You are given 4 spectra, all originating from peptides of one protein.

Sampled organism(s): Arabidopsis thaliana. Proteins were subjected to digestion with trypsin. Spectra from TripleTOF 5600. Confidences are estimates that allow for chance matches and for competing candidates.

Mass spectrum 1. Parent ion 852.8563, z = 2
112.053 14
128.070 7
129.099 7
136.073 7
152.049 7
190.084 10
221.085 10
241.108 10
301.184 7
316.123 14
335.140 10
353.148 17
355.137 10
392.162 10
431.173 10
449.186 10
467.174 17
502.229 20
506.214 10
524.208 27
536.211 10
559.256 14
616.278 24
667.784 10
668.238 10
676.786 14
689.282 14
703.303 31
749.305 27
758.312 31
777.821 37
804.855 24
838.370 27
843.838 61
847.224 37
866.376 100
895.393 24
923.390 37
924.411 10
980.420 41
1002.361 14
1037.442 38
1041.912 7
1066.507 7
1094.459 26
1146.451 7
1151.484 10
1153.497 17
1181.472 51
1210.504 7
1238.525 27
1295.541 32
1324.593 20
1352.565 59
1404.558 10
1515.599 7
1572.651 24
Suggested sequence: GSRGGSGGSYGGGGSGGGYGGG
Probability correct: 99%
Runners-up: n/a
Peak identities:
- imm. Y, 136.073
- y3, 190.084
- y4, 353.148
- b6, 502.229
- y7, 524.208
- b7, 559.256
- b8, 616.278
- b18-H2O++, 667.784
- b18++, 676.786
- b9, 703.303
- b19-H2O++, 749.305
- b19++, 758.312
- b20-H2O++, 777.821
- precursor-H2O++, 843.838
- b10, 866.376
- b11, 923.390
- b12, 980.420
- b13, 1037.442
- b14, 1094.459
- y15, 1146.451
- a15, 1153.497
- b15, 1181.472
- b16, 1238.525
- b17, 1295.541
- b18, 1352.565
- y19, 1404.558
- b19, 1515.599
- b20, 1572.651

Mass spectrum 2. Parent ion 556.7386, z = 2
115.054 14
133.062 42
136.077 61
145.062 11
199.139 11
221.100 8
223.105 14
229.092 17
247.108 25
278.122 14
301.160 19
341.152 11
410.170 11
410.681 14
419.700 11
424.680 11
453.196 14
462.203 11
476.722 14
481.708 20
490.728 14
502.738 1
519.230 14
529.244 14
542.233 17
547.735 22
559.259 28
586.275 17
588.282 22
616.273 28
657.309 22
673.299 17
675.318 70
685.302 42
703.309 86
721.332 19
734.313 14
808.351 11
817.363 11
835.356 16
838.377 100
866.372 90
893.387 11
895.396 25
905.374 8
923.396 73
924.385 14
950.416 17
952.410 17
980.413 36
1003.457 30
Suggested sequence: GSRGGSGGSYGGGG
Probability correct: 99%
Runners-up: n/a
Peak identities:
- y2, 133.062
- imm. Y, 136.077
- b2, 145.062
- y4-H2O, 229.092
- y4, 247.108
- b3, 301.160
- b4-NH3, 341.152
- y5, 410.170
- b10-H2O++, 424.680
- b11-H2O++, 453.196
- b11++, 462.203
- b12-H2O++, 481.708
- b13++, 519.230
- b7-NH3, 542.233
- precursor-H2O++, 547.735
- b7, 559.259
- a8, 588.282
- b8, 616.273
- a9, 675.318
- b9-H2O, 685.302
- b9, 703.309
- a10, 838.377
- b10, 866.372
- b11-H2O, 905.374
- b11, 923.396
- y12-H2O, 950.416
- b12, 980.413

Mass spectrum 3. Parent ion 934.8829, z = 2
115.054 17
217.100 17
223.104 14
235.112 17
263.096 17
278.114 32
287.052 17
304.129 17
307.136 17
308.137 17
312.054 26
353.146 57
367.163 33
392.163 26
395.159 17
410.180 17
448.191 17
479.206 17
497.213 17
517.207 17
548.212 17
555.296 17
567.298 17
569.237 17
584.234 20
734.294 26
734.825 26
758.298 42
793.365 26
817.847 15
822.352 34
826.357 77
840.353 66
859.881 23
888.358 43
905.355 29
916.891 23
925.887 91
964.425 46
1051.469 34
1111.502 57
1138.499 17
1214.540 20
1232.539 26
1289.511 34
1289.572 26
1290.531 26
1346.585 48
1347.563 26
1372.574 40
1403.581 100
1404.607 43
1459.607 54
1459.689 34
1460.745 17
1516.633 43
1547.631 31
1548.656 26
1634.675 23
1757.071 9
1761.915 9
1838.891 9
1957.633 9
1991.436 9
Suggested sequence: FSSSGGGGGGGRFSSSSGYGGG
Probability correct: 90%
Runners-up: n/a
Peak identities:
- b2-H2O, 217.100
- b2, 235.112
- internal GYG, 278.114
- b3-H2O, 304.129
- y4, 353.146
- internal SSGY, 395.159
- b5-H2O, 448.191
- y7, 584.234
- y9, 758.298
- y20++, 817.847
- b19++, 840.353
- b21-H2O++, 888.358
- y10, 905.355
- precursor-H2O++, 925.887
- b12, 964.425
- b13, 1111.502
- y14-H2O, 1214.540
- y14, 1232.539
- y15, 1289.572
- y16, 1346.585
- b16, 1372.574
- y17, 1403.581
- b17, 1459.607
- b18, 1516.633
- y19, 1547.631
- y20, 1634.675

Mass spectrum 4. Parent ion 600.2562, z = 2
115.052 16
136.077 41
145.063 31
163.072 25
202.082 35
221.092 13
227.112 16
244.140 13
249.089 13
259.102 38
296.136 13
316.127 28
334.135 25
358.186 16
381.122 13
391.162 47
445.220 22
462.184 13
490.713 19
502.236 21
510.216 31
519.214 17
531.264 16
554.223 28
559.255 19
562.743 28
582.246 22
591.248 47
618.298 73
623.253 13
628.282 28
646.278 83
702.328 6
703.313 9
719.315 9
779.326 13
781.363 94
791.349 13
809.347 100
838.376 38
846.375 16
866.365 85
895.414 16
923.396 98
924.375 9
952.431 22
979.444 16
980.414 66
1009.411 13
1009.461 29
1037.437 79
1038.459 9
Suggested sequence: GSRGGSGGSYGGGGS
Probability correct: 99%
Runners-up: n/a
Peak identities:
- imm. Y, 136.077
- b2, 145.063
- y2, 163.072
- y3-H2O, 202.082
- internal YG, 221.092
- internal SR, 244.140
- y4-H2O, 259.102
- y5-H2O, 316.127
- y5, 334.135
- b4, 358.186
- b12++, 490.713
- b6, 502.236
- b13-H2O++, 510.216
- b13++, 519.214
- a7, 531.264
- b7, 559.255
- y14-H2O++, 562.743
- precursor-H2O++, 591.248
- y8-H2O, 623.253
- b9, 703.313
- a10, 838.376
- b10, 866.365
- b11, 923.396
- b12, 980.414
- b13, 1037.437

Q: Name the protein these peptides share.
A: Keratin, type I cytoskeletal 9 (KRT9, P35527, Homo sapiens).

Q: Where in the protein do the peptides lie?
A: FSSSGGGGGGGRFSSSSGYGGG (35-56), GSRGGSGGSYGGGG (488-501), GSRGGSGGSYGGGGS (488-502), GSRGGSGGSYGGGGSGGGYGGG (488-509).

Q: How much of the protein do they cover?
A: 7% coverage, from 44 of 623 residues.